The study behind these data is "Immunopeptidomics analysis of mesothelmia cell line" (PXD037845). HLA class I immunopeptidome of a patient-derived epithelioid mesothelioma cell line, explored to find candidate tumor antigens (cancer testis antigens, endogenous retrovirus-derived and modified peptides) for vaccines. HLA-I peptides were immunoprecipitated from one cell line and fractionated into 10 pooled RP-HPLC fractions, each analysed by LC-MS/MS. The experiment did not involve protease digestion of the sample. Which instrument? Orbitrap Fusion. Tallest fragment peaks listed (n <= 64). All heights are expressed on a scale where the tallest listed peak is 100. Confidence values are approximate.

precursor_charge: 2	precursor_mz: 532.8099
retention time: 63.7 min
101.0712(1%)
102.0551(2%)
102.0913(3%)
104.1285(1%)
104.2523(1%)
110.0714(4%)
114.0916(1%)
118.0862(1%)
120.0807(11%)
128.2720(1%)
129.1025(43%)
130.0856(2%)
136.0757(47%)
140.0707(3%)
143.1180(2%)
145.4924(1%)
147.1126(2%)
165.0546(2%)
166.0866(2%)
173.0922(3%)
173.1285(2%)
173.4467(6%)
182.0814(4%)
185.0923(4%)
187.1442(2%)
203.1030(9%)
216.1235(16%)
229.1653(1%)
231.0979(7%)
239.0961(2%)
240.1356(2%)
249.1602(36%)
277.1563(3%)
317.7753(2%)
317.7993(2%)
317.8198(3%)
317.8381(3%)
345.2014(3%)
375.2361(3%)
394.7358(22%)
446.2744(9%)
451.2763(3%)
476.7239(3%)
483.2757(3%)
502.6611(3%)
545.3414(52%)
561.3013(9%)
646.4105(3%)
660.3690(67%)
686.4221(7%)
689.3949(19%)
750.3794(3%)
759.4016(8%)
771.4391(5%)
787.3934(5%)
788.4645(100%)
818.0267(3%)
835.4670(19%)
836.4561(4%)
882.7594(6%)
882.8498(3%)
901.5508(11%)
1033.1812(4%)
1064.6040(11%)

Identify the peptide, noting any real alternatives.
YIKDGITRV - very high

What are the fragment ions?
118.0862: y1
136.0757: imm. Y
249.1602: a2
277.1563: b2
375.2361: y3
394.7358: y7(2+)
451.2763: y8(2+)
545.3414: y5
660.3690: y6
771.4391: y7-NH3
788.4645: y7
901.5508: y8

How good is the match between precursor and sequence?
The error is +2.5 ppm, given a calculated m/z of 532.8086.

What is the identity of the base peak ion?
What appears at m/z 788.4645 is y7, namely the last 7 residues (KDGITRV), charge 1+.